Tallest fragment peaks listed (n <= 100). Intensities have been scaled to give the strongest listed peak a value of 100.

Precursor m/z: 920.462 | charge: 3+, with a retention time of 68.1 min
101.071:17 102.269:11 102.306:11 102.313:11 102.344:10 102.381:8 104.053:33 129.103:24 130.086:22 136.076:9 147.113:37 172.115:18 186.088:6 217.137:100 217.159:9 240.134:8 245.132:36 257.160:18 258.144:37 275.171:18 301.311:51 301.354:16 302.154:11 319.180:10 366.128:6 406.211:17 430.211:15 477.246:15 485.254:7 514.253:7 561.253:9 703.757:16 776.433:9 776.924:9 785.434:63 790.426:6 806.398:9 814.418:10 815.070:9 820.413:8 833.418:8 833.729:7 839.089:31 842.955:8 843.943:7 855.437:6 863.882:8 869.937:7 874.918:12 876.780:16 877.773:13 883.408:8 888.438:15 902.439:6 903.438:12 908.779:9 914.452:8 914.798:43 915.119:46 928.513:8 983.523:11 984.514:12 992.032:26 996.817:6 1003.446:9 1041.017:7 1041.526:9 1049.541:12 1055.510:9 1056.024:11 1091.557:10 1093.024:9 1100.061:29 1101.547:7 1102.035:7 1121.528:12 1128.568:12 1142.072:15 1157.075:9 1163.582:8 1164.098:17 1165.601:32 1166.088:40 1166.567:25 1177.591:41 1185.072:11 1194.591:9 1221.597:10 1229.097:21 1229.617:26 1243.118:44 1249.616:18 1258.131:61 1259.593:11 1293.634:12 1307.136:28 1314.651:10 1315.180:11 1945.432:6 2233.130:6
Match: MLGQMTDQVADLRARGQGASPVAMQK [0.99]
Mods: none; Chemical formula: C113H195N37O37S3; Bonds covered: 13 of 25; Protein: Vinculin (Vcl, Q64727); Residues: 327-352; Species: Mus musculus
Peak assignments: 147.11 [y1]; 275.17 [y2]; 406.21 [y3]; 477.25 [y4]; 785.43 [y15^2]; 842.96 [y16^2]; 992.03 [y19^2]; 1049.54 [y20^2]; 1100.06 [y21^2]; 1165.60 [y22^2]; 1229.62 [y23^2]; 1258.13 [y24^2]; 839.09 [y24^3]; 1314.65 [y25^2]; 876.78 [y25^3]; 245.13 [b2]; 302.15 [b3]; 430.21 [b4]; 561.25 [b5]; 1142.07 [b22^2]; 1177.59 [b23^2]; 1243.12 [b24^2]; 1307.14 [b25^2]; 129.10 [y1-H2O]; 130.09 [y1-NH3]; 257.16 [y2-H2O]; 258.14 [y2-NH3]; 814.42 [y8-NH3]; 776.43 [y15-H2O^2]; 776.92 [y15-NH3^2]; 983.52 [y19-NH3^2]; 1041.02 [y20-NH3^2]; 1091.56 [y21-NH3^2]; 1157.08 [y22-NH3^2]; 1249.62 [y24-NH3^2]; 217.14 [a2]; 914.45 [precursor-H2O^3]; 914.80 [precursor-NH3^3]; 186.09 [int. GQ]; 101.07 [imm. Q]; 104.05 [imm. M]; 1041.53 [y20-NH3^2+i]

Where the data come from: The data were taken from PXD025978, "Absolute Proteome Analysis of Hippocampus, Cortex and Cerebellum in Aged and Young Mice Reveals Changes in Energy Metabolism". Sample species: Mus musculus. The sample: strain: C57BL/10J; extract: SDS lysate, MED FASP LysC and trypsin digest. The enzyme used for digestion was trypsin. Instrument and fragmentation method: Q Exactive HF, HCD.